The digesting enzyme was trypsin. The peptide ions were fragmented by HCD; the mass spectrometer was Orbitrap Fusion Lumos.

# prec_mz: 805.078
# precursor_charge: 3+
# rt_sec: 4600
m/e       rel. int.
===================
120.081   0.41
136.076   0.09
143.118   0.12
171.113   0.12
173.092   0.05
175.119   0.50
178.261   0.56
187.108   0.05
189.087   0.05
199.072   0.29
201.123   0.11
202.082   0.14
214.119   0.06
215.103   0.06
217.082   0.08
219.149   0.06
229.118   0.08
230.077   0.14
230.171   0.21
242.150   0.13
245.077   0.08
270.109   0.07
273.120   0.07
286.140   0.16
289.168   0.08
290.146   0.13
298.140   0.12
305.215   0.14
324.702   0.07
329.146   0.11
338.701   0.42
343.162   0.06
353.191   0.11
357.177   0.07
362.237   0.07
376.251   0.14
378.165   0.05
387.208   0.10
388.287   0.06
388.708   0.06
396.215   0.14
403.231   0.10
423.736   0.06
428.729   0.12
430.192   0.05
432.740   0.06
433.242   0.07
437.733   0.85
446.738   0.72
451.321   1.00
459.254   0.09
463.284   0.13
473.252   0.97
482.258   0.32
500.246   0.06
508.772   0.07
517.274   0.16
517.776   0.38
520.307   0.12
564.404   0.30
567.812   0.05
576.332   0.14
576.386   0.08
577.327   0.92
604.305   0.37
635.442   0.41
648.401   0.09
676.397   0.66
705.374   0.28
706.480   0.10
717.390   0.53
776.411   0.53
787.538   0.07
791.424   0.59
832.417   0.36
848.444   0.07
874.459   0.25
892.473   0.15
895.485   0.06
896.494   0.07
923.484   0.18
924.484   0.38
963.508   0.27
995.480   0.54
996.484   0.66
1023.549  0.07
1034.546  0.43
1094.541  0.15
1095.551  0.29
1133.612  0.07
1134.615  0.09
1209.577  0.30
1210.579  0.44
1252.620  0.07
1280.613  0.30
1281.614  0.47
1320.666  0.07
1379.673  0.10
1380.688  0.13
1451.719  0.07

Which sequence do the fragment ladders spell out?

From precursor m/z 805.078 and charge 3+, the neutral mass comes to 2412.212 Da.

From the C-terminus, the y series, with water plus one proton (19.018) as its origin:
y1 175.119: +156.101 = R
y2 290.146: +115.027 = D
y3 403.231: +113.085 = L/I
y4 517.274: +114.043 = N
y5 604.305: +87.031 = S
y6 717.390: +113.085 = L/I
y7 832.417: +115.027 = D
y8 995.480: +163.063 = Y
y9 1094.541: +99.061 = V
y10 1209.577: +115.036 = D
y11 1280.613: +71.036 = A
y12 1379.673: +99.060 = V
Step from the final y ion to the whole peptide (MH+): 1033.55 = residues not identified by this step

Beginning at a proton (1.007), read the b ions from the N-terminus:
b1 362.237: +361.230 = G with the terminal +304.21
b2 463.284: +101.047 = T
b3 520.307: +57.023 = G
b4 577.327: +57.020 = G
b5 676.397: +99.070 = V
b6 791.424: +115.027 = D
b7 892.473: +101.049 = T
b8 963.508: +71.035 = A
b9 1034.546: +71.038 = A
b10 1133.612: +99.066 = V

The spectrum is assigned to [+304.2071]-GTGGVDTAAVADVYDISNIDR, calculated mass 2412.209 Da. The mass differences alone cannot distinguish L from I.

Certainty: 99%
What each peak is: 577.327: b4, 676.397: b5, 996.484: y8 isotope, 791.424: b6, 995.480: y8, 717.390: y6, 175.119: y1, 1281.614: y11 isotope, 1210.579: y10 isotope, 1034.546: b9, 604.305: y5, 832.417: y7, 1280.613: y11, 1209.577: y10, 963.508: b8, 874.459: b7-18, 517.274: y4, 286.140: internal VAD, 892.473: b7, 1094.541: y9, 305.215: cleaved tag, 242.150: internal AAV, 290.146: y2, 463.284: b2, 520.307: b3, 329.146: internal GGVD, 403.231: y3, 1379.673: y12, 648.401: a5, 136.076: Y immonium, 1134.615: b10 isotope, 357.177: internal AVAD, 362.237: b1, 1133.612: b10, 273.120: y2-17, 500.246: y4-17, 343.162: internal NID, 214.119: internal GGV, 378.165: internal DVY, 430.192: internal DISN